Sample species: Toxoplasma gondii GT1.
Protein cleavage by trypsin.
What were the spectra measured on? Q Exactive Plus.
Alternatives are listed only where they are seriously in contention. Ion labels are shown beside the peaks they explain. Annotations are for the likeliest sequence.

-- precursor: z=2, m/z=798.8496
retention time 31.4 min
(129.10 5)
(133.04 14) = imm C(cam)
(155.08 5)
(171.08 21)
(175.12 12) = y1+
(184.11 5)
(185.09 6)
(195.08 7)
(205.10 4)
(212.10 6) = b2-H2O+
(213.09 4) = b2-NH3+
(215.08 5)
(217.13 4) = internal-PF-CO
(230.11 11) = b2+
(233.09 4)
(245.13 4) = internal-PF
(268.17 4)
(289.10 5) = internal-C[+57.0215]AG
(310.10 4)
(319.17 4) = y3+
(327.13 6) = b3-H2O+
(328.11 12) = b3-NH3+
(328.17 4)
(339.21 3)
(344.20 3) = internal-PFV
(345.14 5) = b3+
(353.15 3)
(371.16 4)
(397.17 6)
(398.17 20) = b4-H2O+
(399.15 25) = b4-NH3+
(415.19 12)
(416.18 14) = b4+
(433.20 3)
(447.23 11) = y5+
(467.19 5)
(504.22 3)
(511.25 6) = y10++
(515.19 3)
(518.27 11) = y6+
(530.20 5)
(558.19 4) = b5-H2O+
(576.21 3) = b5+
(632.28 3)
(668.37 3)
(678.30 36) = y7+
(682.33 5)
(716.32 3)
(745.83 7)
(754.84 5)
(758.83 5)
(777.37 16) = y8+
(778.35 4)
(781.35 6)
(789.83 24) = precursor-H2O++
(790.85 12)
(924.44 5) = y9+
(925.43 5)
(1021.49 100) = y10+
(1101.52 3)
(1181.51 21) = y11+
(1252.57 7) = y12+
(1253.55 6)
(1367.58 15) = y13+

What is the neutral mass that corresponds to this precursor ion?
From (m/z − 1.00728) × 2 we get 1595.685 Da.

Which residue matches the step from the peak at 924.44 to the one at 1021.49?
The peaks are 97.05 apart, matching proline (P) with residue mass 97.05.

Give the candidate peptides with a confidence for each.
* QTDAC[+57.0215]PFVC[+57.0215]AGASGR (prob. 99%)

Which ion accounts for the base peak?
The ion observed at m/z 1021.49 is y10+. It represents the last 10 residues (PFVCAGASGR), charge 1+.

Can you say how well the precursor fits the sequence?
The mass error is +1.6 ppm, as the calculated m/z is 798.8483.

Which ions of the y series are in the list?
y1, y3, y5, y6, y7, y8, y9, y10, y11, y12 and y13.